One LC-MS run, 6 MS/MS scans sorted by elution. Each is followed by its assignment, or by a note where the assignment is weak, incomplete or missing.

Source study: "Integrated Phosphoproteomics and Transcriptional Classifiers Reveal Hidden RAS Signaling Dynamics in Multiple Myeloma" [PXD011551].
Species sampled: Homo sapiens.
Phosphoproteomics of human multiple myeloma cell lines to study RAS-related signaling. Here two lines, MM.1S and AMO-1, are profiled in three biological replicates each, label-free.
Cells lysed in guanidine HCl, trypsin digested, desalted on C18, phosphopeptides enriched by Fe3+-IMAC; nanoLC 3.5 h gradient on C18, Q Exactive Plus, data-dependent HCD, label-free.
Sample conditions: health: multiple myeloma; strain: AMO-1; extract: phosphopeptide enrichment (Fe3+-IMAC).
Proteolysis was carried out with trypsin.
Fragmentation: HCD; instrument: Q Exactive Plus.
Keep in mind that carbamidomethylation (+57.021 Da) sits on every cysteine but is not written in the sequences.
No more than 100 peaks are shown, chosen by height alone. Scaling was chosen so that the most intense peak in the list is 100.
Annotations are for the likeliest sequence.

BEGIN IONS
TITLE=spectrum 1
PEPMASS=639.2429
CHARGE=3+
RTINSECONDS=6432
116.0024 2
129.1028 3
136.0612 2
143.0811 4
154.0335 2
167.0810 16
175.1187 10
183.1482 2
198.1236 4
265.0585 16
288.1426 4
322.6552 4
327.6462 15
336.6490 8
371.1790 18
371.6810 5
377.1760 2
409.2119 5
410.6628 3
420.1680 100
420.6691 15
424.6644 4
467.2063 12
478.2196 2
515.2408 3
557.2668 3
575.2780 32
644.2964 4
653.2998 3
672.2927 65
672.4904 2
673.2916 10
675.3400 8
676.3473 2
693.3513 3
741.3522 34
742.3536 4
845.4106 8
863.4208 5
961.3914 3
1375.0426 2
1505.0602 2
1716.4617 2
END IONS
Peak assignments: 175.1187 (y1), 265.0585 (S[Phospho]P internal), 288.1426 (y5^2+), 322.6552 (y6-H3PO4^2+), 371.1790 (y7-H3PO4^2+), 371.6810 (y7-H3PO4^2+ isotope), 377.1760 (y3), 420.1680 (y7^2+), 420.6691 (y7^2+ isotope), 515.2408 (b5-H3PO4), 557.2668 (y5-H2O), 575.2780 (y5), 644.2964 (y6-H3PO4), 673.2916 (PIPS[Phospho]PT internal), 741.3522 (y7-H3PO4), 742.3536 (y7-H3PO4 isotope)
Proposed peptide: TS[Phospho]SKESS[Phospho]PIPS[Phospho]PTSDR [25%]; else TSS[Phospho]KESS[Phospho]PIPS[Phospho]PTSDR [15%]; else TSSKES[Phospho]S[Phospho]PIPS[Phospho]PTSDR [15%]; else T[Phospho]SSKESS[Phospho]PIPS[Phospho]PTSDR [15%]

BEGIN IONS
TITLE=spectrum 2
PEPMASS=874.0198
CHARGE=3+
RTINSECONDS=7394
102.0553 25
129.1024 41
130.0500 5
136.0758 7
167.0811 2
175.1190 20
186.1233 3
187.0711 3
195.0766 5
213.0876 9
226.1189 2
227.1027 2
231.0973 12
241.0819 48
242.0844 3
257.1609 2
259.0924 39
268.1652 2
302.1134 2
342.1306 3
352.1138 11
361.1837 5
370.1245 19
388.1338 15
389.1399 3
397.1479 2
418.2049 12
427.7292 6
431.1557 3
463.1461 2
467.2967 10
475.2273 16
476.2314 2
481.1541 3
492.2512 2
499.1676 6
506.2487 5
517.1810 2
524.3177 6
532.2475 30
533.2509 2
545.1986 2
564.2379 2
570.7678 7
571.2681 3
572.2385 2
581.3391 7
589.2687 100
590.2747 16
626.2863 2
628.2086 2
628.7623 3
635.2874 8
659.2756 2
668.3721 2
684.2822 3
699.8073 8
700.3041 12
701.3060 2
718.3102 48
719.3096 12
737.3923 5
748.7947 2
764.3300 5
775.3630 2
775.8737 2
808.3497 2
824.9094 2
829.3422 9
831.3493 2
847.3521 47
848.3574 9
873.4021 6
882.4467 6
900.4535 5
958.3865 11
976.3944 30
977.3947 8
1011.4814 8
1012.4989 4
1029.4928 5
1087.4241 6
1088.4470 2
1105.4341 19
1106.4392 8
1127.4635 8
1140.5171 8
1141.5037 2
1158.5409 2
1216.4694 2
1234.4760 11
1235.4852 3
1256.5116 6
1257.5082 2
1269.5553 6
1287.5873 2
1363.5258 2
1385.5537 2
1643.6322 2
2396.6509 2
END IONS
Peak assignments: 102.0553 (imm E), 136.0758 (imm Y), 175.1190 (y1), 187.0711 (EG internal), 226.1189 (AGP internal), 231.0973 (EE-CO internal), 241.0819 (EE-H2O internal), 242.0844 (EE-H2O internal isotope), 257.1609 (b3), 259.0924 (EE internal), 268.1652 (GPL internal), 361.1837 (y3), 370.1245 (EEE-H2O internal), 388.1338 (EEE internal), 389.1399 (EEE internal isotope), 418.2049 (y4), 467.2967 (b5), 475.2273 (y5), 476.2314 (y5 isotope), 524.3177 (b6), 532.2475 (y6), 533.2509 (y6 isotope), 564.2379 (b11^2+), 572.2385 (y7-NH3), 581.3391 (b7), 589.2687 (y7), 590.2747 (y7 isotope), 628.7623 (b12^2+), 668.3721 (b8), 684.2822 (b13-H2O^2+), 700.3041 (y8-H2O), 701.3060 (y8-H2O isotope), 718.3102 (y8), 719.3096 (y8 isotope), 737.3923 (b9-H3PO4), 748.7947 (b14-H2O^2+), 829.3422 (y9-H2O), 847.3521 (y9), 848.3574 (y9 isotope), 900.4535 (b10-H3PO4), 958.3865 (y10-H2O), 976.3944 (y10), 977.3947 (y10 isotope), 1029.4928 (b11-H3PO4), 1087.4241 (y11-H2O), 1105.4341 (y11), 1106.4392 (y11 isotope), 1127.4635 (b11), 1158.5409 (b12-H3PO4), 1216.4694 (y12-H2O), 1234.4760 (y12), 1235.4852 (y12 isotope), 1256.5116 (b12), 1257.5082 (b12 isotope), 1287.5873 (b13-H3PO4), 1363.5258 (y13), 1385.5537 (b13), 1643.6322 (b15)
Proposed peptide: KAGPLGGSS[Phospho]YEEEEEEEEGGGGGER isolated at M+1 [95%]
Theoretical neutral mass: 2618.0293 Da; Protein: Nectin-1 (NECTIN1, Q15223)

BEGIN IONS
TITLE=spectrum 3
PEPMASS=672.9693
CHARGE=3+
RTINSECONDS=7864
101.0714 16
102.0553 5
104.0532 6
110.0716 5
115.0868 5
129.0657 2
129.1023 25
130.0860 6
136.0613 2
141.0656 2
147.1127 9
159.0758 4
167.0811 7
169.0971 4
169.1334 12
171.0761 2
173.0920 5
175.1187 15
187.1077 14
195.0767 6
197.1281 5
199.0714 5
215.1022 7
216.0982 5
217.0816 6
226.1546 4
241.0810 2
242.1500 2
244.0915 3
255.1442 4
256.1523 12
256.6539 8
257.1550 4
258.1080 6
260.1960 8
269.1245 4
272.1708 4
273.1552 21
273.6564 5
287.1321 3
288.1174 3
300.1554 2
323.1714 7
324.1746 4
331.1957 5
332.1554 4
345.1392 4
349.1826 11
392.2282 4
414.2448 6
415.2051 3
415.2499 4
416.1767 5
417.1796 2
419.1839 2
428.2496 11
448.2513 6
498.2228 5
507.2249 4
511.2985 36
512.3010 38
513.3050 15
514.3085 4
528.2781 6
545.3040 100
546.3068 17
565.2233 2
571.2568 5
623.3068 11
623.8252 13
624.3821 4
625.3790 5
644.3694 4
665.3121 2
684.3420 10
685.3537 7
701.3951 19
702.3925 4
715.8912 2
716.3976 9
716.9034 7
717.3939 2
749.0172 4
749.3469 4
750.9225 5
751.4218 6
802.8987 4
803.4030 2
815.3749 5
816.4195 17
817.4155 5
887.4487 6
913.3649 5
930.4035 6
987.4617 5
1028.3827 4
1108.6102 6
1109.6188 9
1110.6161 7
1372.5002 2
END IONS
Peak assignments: 104.0532 (imm M), 175.1187 (y1), 244.0915 (ADG internal), 273.1552 (y5^2+), 273.6564 (y5^2+ isotope), 288.1174 (DTA internal), 332.1554 (y3-NH3), 345.1392 (TADG internal), 349.1826 (y3), 415.2051 (b4), 448.2513 (y4), 528.2781 (y5-NH3), 545.3040 (y5), 546.3068 (y5 isotope), 565.2233 (b10^2+), 571.2568 (b6-H3PO4), 644.3694 (y6), 684.3420 (b7-H3PO4), 701.3951 (y7), 702.3925 (y7 isotope), 815.3749 (b8-H3PO4), 816.4195 (y8), 817.4155 (y8 isotope), 887.4487 (y9), 913.3649 (b8), 930.4035 (b9-H3PO4), 1028.3827 (b9), 1372.5002 (b13)
Proposed peptide: GSNRSS[Phospho]LMDTADGVPVSSR isolated at M+1 [55%]; else GSNRS[Phospho]SLMDTADGVPVSSR isolated at M+1 [40%]
Protein: Disco-interacting protein 2 homolog B (DIP2B, Q9P265)

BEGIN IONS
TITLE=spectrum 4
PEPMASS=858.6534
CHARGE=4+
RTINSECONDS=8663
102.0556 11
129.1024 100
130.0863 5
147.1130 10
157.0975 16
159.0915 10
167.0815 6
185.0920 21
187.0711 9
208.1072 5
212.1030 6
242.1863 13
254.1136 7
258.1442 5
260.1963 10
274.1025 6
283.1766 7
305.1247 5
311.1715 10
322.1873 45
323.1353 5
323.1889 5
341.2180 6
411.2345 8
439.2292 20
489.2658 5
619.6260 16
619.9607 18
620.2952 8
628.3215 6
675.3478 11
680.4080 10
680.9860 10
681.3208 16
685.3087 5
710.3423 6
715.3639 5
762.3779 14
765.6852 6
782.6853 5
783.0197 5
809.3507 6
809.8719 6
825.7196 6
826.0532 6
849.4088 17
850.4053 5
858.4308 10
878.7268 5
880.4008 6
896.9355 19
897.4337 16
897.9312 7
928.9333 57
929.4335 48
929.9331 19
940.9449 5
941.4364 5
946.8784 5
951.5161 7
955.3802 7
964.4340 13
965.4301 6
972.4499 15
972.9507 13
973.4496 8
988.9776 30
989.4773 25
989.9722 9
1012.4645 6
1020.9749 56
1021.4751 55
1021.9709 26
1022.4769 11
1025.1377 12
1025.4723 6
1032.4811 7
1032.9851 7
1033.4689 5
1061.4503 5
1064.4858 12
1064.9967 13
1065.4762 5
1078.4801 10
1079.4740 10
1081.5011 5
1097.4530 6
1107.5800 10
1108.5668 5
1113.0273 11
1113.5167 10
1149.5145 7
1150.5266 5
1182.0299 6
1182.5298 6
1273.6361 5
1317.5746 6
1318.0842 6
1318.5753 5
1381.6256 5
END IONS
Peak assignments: 102.0556 (imm E), 212.1030 (PGG internal), 242.1863 (b2), 283.1766 (KPG internal), 311.1715 (PGGV internal), 322.1873 (y2), 323.1889 (y2 isotope), 439.2292 (PGGVGA internal), 619.6260 (y17^3+), 619.9607 (y17^3+ isotope), 620.2952 (y17^3+ 2nd isotope), 680.4080 (b8), 680.9860 (y19^3+), 681.3208 (y19^3+ isotope), 880.4008 (y16^2+), 896.9355 (y17-CH4SO^2+), 897.4337 (y17-CH4SO^2+ isotope), 897.9312 (y17-CH4SO^2+ 2nd isotope), 928.9333 (y17^2+), 929.4335 (y17^2+ isotope), 929.9331 (y17^2+ 2nd isotope), 951.5161 (b11), 972.4499 (y18^2+), 972.9507 (y18^2+ isotope), 973.4496 (y18^2+ 2nd isotope), 988.9776 (y19-CH4SO^2+), 989.4773 (y19-CH4SO^2+ isotope), 989.9722 (y19-CH4SO^2+ 2nd isotope), 1012.4645 (y19-NH3^2+), 1020.9749 (y19^2+), 1021.4751 (y19^2+ isotope), 1021.9709 (y19^2+ 2nd isotope), 1022.4769 (y19^2+ 3rd isotope), 1064.4858 (y20^2+), 1064.9967 (y20^2+ isotope), 1097.4530 (y9), 1107.5800 (b13-H3PO4), 1113.0273 (y21^2+)
Proposed peptide: LKPGGVGAPSSSS[Phospho]PSPSPSARPGPPPSEEAM[Oxidation]DFR isolated at M+2 [55%]; else LKPGGVGAPSSS[Phospho]SPSPSPSARPGPPPSEEAM[Oxidation]DFR isolated at M+2 [20%]; else LKPGGVGAPSS[Phospho]SSPSPSPSARPGPPPSEEAM[Oxidation]DFR isolated at M+2 [5%]
Protein: Symplekin (SYMPK, Q92797)

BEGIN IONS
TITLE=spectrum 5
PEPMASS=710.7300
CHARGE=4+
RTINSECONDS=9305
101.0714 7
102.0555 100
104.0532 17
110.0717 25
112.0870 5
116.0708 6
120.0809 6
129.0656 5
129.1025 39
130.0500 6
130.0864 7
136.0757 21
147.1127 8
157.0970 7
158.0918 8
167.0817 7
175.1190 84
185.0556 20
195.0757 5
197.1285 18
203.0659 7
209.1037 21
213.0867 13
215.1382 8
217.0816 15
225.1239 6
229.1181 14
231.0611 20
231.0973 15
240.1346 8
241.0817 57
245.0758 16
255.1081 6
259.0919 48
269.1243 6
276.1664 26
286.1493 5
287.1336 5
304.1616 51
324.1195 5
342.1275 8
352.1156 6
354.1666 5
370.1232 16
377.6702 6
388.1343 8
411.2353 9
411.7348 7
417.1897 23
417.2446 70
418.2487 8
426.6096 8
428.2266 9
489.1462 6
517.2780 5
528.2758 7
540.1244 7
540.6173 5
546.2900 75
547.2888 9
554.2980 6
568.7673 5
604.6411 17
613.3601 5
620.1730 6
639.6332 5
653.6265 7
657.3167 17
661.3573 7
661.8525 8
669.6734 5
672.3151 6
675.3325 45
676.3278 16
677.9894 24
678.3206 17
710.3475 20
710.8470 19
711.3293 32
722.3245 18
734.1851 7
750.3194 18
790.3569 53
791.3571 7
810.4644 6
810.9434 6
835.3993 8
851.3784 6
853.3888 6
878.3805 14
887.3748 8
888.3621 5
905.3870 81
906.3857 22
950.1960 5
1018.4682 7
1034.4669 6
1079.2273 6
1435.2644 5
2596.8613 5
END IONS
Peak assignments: 102.0555 (a1), 129.1025 (y1-H2O), 130.0864 (y1-NH3), 147.1127 (y1), 231.0973 (a2), 241.0817 (b2-H2O), 259.0919 (b2), 370.1232 (b3-H2O), 388.1343 (b3)
Proposed peptide: EEEEEEEEEEEEEEEDEN[Deamidated]DDS[Phospho]K isolated at M+1 [35%]; else EEEEEEEEEEEEEEEDENDDS[Phospho]K isolated at M+2 [5%]

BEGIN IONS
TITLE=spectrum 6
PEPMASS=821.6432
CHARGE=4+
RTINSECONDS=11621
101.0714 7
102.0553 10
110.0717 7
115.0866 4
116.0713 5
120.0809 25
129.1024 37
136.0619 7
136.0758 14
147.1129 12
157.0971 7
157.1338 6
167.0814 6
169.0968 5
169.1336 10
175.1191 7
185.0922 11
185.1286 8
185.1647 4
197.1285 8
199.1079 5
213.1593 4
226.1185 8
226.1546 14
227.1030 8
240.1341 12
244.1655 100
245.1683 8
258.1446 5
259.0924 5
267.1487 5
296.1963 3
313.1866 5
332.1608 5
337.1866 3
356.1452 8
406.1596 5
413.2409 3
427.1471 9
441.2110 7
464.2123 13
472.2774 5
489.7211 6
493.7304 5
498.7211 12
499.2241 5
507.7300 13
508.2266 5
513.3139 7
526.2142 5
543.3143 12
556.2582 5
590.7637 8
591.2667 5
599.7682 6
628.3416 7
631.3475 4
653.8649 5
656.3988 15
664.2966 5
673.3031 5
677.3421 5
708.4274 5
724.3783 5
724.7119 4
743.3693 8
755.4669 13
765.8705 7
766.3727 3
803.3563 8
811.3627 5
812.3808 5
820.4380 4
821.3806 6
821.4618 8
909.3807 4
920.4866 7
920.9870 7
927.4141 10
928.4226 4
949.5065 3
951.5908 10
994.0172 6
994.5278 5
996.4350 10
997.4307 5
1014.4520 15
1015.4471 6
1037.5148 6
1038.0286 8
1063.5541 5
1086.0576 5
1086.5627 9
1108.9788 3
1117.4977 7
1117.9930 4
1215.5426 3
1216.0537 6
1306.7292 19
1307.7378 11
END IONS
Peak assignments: 102.0553 (imm E), 120.0809 (imm F), 129.1024 (y1-H2O), 147.1129 (y1), 157.0971 (SP-CO internal), 157.1338 (LA-CO internal), 167.0814 (SP-H2O internal), 169.1336 (PV-CO internal), 185.0922 (SP internal), 185.1286 (LA internal), 185.1647 (VL-CO internal), 197.1285 (PV internal), 199.1079 (PE-CO internal), 213.1593 (VL internal), 226.1546 (y2-H2O), 227.1030 (PE internal), 240.1341 (EK-H2O internal), 244.1655 (y2), 245.1683 (y2 isotope), 258.1446 (EK internal), 259.0924 (EE internal), 296.1963 (PVV internal), 332.1608 (PSF internal), 356.1452 (PEE internal), 406.1596 (FEE internal), 413.2409 (LALD internal), 464.2123 (b8-H3PO4^2+), 472.2774 (y4), 507.7300 (b9-H3PO4^2+), 508.2266 (b9-H3PO4^2+ isotope), 513.3139 (b4), 543.3143 (y5), 556.2582 (b10-H3PO4^2+), 599.7682 (b11-H3PO4^2+), 628.3416 (b5), 653.8649 (y12^2+), 656.3988 (y6), 673.3031 (b12-H3PO4^2+), 724.3783 (y19^3+), 724.7119 (y19^3+ isotope), 743.3693 (b6), 755.4669 (y7), 811.3627 (b14-H3PO4^2+), 812.3808 (b7-H3PO4), 920.4866 (y16^2+), 920.9870 (y16^2+ isotope), 927.4141 (b8-H3PO4), 928.4226 (b8-H3PO4 isotope), 951.5908 (y9), 994.0172 (y17^2+), 994.5278 (y17^2+ isotope), 1014.4520 (b9-H3PO4), 1015.4471 (b9-H3PO4 isotope), 1086.0576 (y19^2+), 1086.5627 (y19^2+ isotope), 1117.4977 (b19-H3PO4^2+), 1117.9930 (b19-H3PO4^2+ isotope), 1215.5426 (b21-H3PO4^2+), 1216.0537 (b21-H3PO4^2+ isotope), 1306.7292 (y12), 1307.7378 (y12 isotope)
Proposed peptide: RKLDDDS[Phospho]DSPSFFEEKPEEPVVLALDPK isolated at M+1 [95%]
Theoretical neutral mass: 3281.5381 Da; Protein: Activity-dependent neuroprotector homeobox protein (ADNP, Q9H2P0)